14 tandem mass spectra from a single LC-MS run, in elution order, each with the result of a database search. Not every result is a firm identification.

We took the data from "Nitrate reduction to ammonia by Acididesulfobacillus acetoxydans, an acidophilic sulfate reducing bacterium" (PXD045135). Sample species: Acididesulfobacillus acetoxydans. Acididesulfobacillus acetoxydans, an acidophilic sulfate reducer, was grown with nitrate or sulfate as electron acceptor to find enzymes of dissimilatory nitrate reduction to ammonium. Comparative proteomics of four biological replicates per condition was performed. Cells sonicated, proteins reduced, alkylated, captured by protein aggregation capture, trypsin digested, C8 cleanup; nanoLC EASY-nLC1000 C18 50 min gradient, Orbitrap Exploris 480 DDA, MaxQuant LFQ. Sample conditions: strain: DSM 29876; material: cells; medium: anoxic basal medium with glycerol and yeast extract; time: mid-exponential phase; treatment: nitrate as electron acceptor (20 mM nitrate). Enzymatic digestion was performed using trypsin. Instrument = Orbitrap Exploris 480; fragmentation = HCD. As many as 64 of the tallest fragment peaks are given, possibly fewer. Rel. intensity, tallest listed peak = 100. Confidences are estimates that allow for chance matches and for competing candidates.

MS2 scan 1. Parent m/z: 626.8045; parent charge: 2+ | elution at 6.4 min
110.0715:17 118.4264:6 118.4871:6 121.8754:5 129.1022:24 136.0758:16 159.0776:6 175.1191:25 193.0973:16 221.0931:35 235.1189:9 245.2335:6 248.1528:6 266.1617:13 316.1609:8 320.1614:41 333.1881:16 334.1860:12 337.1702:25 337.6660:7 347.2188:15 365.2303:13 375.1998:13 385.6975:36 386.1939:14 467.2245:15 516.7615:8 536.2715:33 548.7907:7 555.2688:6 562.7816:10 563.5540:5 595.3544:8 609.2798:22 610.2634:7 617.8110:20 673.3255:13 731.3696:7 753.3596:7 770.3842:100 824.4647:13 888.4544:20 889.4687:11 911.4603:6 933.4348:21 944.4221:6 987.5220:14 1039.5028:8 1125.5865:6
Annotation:
y1 175.1191
y4 536.2715
y5 673.3255
y5^2 337.1702
y6 770.3842
y6^2 385.6975
y7 933.4348
y7^2 467.2245
y8^2 516.7615
b2 221.0931
b3 320.1614
y6-NH3 753.3596
a2 193.0973
internal-PH 235.1189
immonium H 110.0715
immonium Y 136.0758
Rank 1: GYVYPHH[Oxidation]HAR (long shot, 35%); else GYVYPHHH[Oxidation]AR (long shot, 35%)
Too few site-determining ions to place the modification firmly.
Observed mass: 1251.594 Da

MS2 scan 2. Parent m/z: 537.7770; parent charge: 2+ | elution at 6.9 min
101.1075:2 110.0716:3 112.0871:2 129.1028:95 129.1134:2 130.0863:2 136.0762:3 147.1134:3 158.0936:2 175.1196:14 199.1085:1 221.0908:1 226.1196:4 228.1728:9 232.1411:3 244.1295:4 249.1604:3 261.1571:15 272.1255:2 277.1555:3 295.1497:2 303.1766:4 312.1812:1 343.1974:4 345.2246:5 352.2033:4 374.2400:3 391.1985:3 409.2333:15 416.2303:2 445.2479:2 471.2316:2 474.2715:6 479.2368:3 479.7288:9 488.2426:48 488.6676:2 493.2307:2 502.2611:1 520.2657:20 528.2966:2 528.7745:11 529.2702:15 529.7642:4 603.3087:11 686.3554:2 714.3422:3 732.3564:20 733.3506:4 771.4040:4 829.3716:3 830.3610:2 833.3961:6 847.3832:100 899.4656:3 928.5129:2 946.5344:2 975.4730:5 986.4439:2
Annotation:
y1 175.1196
y2 232.1411
y3 345.2246
y4 474.2715
y5 603.3087
y6 732.3564
y7 847.3832
y8 975.4730
y8^2 488.2426
b2 228.1728
b3 343.1974
y1-NH3 158.0936
y6-H2O 714.3422
y7-H2O 829.3716
y7-NH3 830.3610
y8-H2O^2 479.2368
y8-NH3^2 479.7288
prec-H2O^2 528.7745
prec-NH3^2 529.2702
internal-KD 244.1295
immonium K 101.1075
immonium R-NH3 112.0871
immonium R 129.1134
Rank 1: VKDEEEIGR (near certain, 99%)
Bond coverage: 8 of 8
From protein: Aminopeptidase YpdF (DEACI_2490, A0A8S0WGS5)
Protein's organism: Acididesulfobacillus acetoxydans
Observed mass: 1073.539 Da
Peptide ends: one end was not made by the enzyme

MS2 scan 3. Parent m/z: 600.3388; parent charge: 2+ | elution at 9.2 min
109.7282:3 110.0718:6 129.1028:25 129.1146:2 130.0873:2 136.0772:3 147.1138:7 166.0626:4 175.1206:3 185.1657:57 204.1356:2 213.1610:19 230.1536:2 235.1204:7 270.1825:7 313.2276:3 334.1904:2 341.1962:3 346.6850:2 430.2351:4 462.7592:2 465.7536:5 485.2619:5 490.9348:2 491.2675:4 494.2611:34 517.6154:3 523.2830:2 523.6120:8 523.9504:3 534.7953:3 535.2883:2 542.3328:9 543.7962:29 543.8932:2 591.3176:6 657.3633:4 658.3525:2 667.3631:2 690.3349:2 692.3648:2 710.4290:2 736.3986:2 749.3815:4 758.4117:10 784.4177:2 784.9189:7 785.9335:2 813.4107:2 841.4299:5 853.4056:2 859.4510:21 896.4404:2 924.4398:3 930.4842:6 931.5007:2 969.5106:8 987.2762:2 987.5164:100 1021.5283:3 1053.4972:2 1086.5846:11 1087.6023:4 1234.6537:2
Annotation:
y1 147.1138
y5 542.3328
y6 657.3633
y7 758.4117
y8 859.4510
y8^2 430.2351
y9^2 465.7536
y10 987.5164
y10^2 494.2611
y11 1086.5846
y11^2 543.7962
b2 213.1610
b3 270.1825
y1-H2O 129.1028
y1-NH3 130.0873
y10-H2O 969.5106
y10-H2O^2 485.2619
y11-H2O^2 534.7953
y11-NH3^2 535.2883
a2 185.1657
Rank 1: IVGATTDKN[Ammonia-loss]GLK (likely, 70%)
Observed mass: 1198.663 Da

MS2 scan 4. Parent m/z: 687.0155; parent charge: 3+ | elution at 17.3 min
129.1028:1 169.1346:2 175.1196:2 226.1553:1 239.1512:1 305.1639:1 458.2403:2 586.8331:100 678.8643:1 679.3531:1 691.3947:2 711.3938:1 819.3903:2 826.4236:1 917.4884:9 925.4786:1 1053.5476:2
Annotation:
y1 175.1196
y6 711.3938
y7 826.4236
y14^2 819.3903
a2 169.1346
Rank 1: PVPKPEEPMDLDATQVHR (toss-up, 60%)
Observed mass: 2058.025 Da

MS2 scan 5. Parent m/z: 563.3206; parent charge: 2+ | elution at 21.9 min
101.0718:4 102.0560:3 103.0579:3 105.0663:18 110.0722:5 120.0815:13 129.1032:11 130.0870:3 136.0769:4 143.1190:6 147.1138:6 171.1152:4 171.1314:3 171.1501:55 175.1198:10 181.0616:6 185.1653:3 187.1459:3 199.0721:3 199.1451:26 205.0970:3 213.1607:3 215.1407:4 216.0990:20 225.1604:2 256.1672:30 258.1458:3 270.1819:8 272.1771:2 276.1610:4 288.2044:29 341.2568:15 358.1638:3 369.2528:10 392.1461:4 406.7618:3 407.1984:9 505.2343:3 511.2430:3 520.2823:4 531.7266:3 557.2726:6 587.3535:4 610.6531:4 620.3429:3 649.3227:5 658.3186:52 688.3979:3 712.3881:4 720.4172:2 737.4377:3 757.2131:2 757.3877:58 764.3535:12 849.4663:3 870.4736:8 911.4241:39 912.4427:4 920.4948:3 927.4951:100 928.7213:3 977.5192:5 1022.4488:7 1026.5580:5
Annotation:
y1 175.1198
y2 288.2044
y5 557.2726
y6 658.3186
y7 757.3877
y8 870.4736
y9 927.4951
y10 1026.5580
b2 199.1451
b3 256.1672
b4 369.2528
a2 171.1501
a4 341.2568
internal-GL-CO 143.1190
internal-GL 171.1152
internal-TD[Dehydrated]-H2O 181.0616
internal-LV-CO 185.1653
internal-TD[Dehydrated] 199.0721
internal-LV 213.1607
internal-VGL 270.1819
Rank 1: VVGLVTD[Dehydrated]GDLR (toss-up, 40%); else VVGLVTDGD[Dehydrated]LR (toss-up, 40%)
Too few site-determining ions to place the modification firmly.
From protein: CBS domain protein (DEACI_0430, A0A8S0WVR3)
Protein's organism: Acididesulfobacillus acetoxydans
Observed mass: 1124.627 Da

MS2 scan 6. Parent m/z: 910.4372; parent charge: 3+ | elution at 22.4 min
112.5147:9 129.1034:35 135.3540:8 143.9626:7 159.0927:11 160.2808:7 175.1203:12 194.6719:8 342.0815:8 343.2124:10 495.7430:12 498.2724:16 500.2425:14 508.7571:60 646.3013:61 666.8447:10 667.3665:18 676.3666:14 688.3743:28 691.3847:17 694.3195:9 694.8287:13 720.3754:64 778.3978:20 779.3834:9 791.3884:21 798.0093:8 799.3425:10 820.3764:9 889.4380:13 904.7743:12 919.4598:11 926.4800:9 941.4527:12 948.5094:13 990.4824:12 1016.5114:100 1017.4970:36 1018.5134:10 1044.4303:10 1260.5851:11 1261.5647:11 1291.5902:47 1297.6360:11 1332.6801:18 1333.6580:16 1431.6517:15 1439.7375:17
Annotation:
y1 175.1203
y6 676.3666
y7 791.3884
y8 919.4598
y9 1016.5114
y9^2 508.7571
y11 1260.5851
y13 1431.6517
b6 667.3665
b8 926.4800
b11 1297.6360
y9-NH3^2 500.2425
immonium W 159.0927
Rank 1: VEKPNVMQGWQGNDEPQDSETAIR isolated at M+1 (very likely, 90%)
Bond coverage: 9 of 23
From protein: CRISPR associated protein Cas6 (DEACI_0128, A0A8S0W543)
Protein's organism: Acididesulfobacillus acetoxydans
Observed mass: 2728.290 Da (M+1 peak)

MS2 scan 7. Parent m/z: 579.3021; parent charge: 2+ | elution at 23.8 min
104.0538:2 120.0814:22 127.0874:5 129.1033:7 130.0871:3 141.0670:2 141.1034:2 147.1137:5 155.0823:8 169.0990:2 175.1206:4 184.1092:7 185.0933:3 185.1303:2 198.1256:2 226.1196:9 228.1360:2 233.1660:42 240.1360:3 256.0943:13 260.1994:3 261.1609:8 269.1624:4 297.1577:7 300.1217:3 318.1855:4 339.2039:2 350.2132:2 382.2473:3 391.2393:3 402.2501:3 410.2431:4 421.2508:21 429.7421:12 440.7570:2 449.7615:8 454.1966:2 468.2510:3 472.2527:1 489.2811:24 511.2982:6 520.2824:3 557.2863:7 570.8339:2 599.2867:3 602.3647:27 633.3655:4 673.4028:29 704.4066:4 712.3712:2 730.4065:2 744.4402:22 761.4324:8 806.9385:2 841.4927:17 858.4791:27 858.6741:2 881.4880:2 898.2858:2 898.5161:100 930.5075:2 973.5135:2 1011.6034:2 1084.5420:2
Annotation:
y1 147.1137
y2 260.1994
y3 391.2393
y4 520.2824
y5 633.3655
y6 704.4066
y7 761.4324
y8 858.4791
y8^2 429.7421
y9 973.5135
b2 185.0933
b3 300.1217
b5 454.1966
y1-H2O 129.1033
y1-NH3 130.0871
immonium M 104.0538
Rank 1: T[Dehydrated]TDPGALEMLK (long shot, 20%); else TT[Dehydrated]DPGALEMLK (long shot, 20%)
Too few site-determining ions to place the modification firmly.
Observed mass: 1156.590 Da

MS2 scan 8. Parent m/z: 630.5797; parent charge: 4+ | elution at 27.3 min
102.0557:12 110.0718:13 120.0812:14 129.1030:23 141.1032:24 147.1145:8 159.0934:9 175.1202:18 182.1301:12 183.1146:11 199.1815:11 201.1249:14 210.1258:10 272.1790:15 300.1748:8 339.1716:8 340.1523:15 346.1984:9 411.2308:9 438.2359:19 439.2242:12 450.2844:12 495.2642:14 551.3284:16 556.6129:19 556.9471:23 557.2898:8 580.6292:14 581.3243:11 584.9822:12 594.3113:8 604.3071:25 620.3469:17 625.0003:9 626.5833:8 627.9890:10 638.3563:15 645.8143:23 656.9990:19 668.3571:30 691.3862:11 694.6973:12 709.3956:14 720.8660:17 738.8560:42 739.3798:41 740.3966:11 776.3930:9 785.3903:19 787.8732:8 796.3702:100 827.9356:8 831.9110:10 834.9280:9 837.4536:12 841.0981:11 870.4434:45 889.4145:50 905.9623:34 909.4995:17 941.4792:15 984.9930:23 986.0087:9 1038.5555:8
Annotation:
y1 175.1202
y3 450.2844
y4 581.3243
y5 668.3571
y8 909.4995
y9 1038.5555
y12^2 720.8660
y13^2 785.3903
y15^2 870.4434
y15^3 580.6292
y16^2 905.9623
y16^3 604.3071
y17^2 941.4792
y17^3 627.9890
b6 638.3563
b7 709.3956
b9 837.4536
b16^3 556.6129
b17^3 594.3113
y13-H2O^2 776.3930
b2-H2O 210.1258
b3-H2O 339.1716
b3-NH3 340.1523
b4-H2O 438.2359
b4-NH3 439.2242
b5-H2O 551.3284
b6-H2O 620.3469
b7-H2O 691.3862
internal-LS[Dehydrated] 183.1146
immonium E 102.0557
immonium H 110.0718
immonium F 120.0812
b16^3 M+1 556.9471
Rank 1: QVEVLS[Dehydrated]AAGLEHQHEGLASMFKR (toss-up, 55%); else QVE[Dehydrated]VLSAAGLEHQHEGLASMFKR (long shot, 25%)
Too few site-determining ions to place the modification firmly.
Observed mass: 2518.290 Da

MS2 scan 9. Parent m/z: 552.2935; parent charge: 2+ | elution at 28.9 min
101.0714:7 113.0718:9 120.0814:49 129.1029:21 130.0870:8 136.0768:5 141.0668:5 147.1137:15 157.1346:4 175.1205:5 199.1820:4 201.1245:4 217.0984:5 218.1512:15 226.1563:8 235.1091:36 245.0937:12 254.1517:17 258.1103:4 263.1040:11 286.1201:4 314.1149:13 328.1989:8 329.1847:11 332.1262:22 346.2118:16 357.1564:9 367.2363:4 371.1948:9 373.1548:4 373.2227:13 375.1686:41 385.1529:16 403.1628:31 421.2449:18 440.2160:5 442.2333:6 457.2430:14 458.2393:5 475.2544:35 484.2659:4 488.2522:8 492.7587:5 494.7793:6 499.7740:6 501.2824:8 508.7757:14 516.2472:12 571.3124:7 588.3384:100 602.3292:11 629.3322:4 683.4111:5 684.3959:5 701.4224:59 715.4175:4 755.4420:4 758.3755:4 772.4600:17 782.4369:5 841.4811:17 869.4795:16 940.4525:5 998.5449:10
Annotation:
y1 147.1137
y2 218.1512
y3 346.2118
y4 475.2544
y5 588.3384
y6 701.4224
y7 772.4600
y8 841.4811
y8^2 421.2449
y9^2 494.7793
b2 263.1040
b3 332.1262
b4 403.1628
b5 516.2472
b6 629.3322
b7 758.3755
y1-H2O 129.1029
y1-NH3 130.0870
y2-NH3 201.1245
y3-H2O 328.1989
y3-NH3 329.1847
y4-H2O 457.2430
y5-NH3 571.3124
y6-H2O 683.4111
y6-NH3 684.3959
b2-H2O 245.0937
b3-H2O 314.1149
b4-H2O 385.1529
b9-NH3 940.4525
a2 235.1091
a4 375.1686
a5 488.2522
internal-S[Dehydrated]A-CO 113.0718
internal-S[Dehydrated]A 141.0668
internal-FS[Dehydrated] 217.0984
internal-S[Dehydrated]AI 254.1517
internal-EQ 258.1103
internal-S[Dehydrated]AII 367.2363
internal-IEQ 371.1948
internal-IEQA 442.2333
immonium Q 101.0714
immonium F 120.0814
Rank 1: DFS[Dehydrated]AIIEQAK (very likely, 90%)
Bond coverage: 9 of 9
From protein: Hydroxylamine reductase (hcp, A0A8S0W699)
Protein's organism: Acididesulfobacillus acetoxydans
Observed mass: 1102.572 Da

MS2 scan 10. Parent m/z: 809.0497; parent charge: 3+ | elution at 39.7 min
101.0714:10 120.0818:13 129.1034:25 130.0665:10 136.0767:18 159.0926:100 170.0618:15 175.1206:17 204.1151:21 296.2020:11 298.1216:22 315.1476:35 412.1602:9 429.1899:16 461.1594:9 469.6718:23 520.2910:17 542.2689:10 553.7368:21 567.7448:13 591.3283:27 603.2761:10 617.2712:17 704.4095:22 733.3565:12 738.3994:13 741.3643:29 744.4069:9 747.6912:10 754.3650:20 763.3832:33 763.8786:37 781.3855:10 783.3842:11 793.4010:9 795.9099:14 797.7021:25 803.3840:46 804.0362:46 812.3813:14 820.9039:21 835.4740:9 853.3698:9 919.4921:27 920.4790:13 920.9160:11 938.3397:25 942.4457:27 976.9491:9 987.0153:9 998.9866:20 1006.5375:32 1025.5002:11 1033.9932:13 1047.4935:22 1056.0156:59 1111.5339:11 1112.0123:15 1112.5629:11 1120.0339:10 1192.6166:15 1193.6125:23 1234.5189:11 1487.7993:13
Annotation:
y1 175.1206
y4 520.2910
y5 591.3283
y6 704.4095
y8 919.4921
y9 1006.5375
y10 1192.6166
y13 1487.7993
y13^2 744.4069
y14^2 820.9039
y17^2 942.4457
y18^2 998.9866
y19^2 1056.0156
y20^2 1120.0339
b2 315.1476
b3 429.1899
b4 542.2689
b8 938.3397
y14-NH3^2 812.3813
y19-NH3^2 1047.4935
y20-NH3^2 1111.5339
b2-NH3 298.1216
b3-NH3 412.1602
prec-NH3^3 803.3840
immonium Q 101.0714
immonium F 120.0818
immonium W 159.0926
Rank 1: WQNIGADDPVVWSSQIAPFTR plus a calcium ion in place of two protons (+37.947 Da), site not determined (very likely, 90%)
From protein: succinate dehydrogenase (DEACI_2530, A0A8S0X5Q6)
Protein's organism: Acididesulfobacillus acetoxydans
Observed mass: 2424.127 Da

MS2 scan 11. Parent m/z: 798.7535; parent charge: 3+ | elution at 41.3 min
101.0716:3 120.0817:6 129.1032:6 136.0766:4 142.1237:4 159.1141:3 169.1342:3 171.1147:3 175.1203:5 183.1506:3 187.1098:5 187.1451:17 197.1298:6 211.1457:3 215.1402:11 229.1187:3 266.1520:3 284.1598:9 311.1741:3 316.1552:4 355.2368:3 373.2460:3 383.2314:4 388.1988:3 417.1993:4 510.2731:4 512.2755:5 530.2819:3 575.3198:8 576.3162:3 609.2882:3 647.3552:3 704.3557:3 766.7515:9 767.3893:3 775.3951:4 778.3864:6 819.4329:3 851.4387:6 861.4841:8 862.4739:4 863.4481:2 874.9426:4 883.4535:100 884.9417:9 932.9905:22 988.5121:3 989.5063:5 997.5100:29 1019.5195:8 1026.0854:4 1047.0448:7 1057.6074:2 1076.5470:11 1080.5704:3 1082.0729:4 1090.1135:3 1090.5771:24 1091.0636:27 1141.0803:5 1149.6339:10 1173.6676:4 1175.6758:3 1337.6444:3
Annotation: nothing assigned
Rank 1: no confident match
Observed mass: 2393.239 Da

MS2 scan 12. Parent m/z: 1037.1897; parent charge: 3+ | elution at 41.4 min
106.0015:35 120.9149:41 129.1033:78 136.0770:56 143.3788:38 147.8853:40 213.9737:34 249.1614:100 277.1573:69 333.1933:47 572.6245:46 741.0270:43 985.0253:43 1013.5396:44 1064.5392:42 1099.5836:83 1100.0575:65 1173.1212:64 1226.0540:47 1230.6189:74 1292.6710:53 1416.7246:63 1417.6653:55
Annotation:
y2 333.1933
y9 1064.5392
y11 1292.6710
y25^2 1416.7246
b2 277.1573
y1-H2O 129.1033
a2 249.1614
immonium Y 136.0770
Rank 1: IYSTGQDFTQASLQYILDGKQSMTVWK isolated at M+1 (long shot, 25%); else IYSTGQDFTQASLQ[Deamidated]YILDGKQSMTVWK (long shot, 25%); else IYSTGQDFTQ[Deamidated]ASLQYILDGKQSMTVWK (long shot, 10%)
Either deamidation, or the instrument picked a heavier isotope.
Observed mass: 3108.547 Da (M+1 peak)

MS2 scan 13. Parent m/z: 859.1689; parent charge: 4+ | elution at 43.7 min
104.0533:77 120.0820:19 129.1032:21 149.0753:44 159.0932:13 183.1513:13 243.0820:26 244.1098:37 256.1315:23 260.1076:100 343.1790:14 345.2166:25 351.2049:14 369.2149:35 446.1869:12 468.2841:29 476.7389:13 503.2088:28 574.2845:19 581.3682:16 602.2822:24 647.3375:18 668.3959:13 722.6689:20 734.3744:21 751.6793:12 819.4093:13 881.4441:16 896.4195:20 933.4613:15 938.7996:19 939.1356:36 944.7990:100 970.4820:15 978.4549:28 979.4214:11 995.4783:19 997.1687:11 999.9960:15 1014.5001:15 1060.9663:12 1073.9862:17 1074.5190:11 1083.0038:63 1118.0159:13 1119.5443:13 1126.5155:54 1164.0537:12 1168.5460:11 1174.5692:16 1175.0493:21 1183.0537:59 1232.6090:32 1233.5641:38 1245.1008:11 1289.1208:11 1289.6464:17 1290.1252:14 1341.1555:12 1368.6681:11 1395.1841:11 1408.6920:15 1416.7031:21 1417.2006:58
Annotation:
y3 345.2166
y7 647.3375
y8 734.3744
y9 881.4441
y10 995.4783
y21^2 1083.0038
y22^2 1126.5155
y23^2 1183.0537
y24^2 1232.6090
y25^2 1289.1208
y28^2 1416.7031
b2 260.1076
b3 446.1869
b4 503.2088
b5 602.2822
b9 970.4820
y1-H2O 129.1032
y10-NH3 978.4549
y21-H2O^2 1073.9862
y22-NH3^2 1118.0159
b2-NH3 243.0820
a5 574.2845
internal-WG 244.1098
internal-PGT 256.1315
internal-WGV 343.1790
internal-PGTL 369.2149
internal-PGTLV 468.2841
internal-PGTLVL 581.3682
immonium M 104.0533
immonium F 120.0820
immonium W 159.0932
y28^2 M+1 1417.2006
Rank 1: MQWGVPGTLVLSPIYTSSAPDSLNFSSSGAPTK and a potassium ion in place of a proton (+37.956 Da), position not fixed by the fragments (toss-up, 40%)
Observed mass: 3432.646 Da

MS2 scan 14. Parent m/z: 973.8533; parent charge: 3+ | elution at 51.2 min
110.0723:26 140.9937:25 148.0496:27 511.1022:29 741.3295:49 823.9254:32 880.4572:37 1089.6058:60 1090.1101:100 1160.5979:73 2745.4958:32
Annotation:
y10 1160.5979
y19^2 1090.1101
b6 741.3295
b14^2 823.9254
b15^2 880.4572
immonium H 110.0723
Rank 1: HNQVFDPPRELIQ[Deamidated]AIPGVEFVELDR (long shot, 25%); else HNQVFDPPRELIQAIPGVEFVELDR isolated at M+1 (long shot, 25%)
Either deamidation, or the instrument picked a heavier isotope.
Observed mass: 2918.538 Da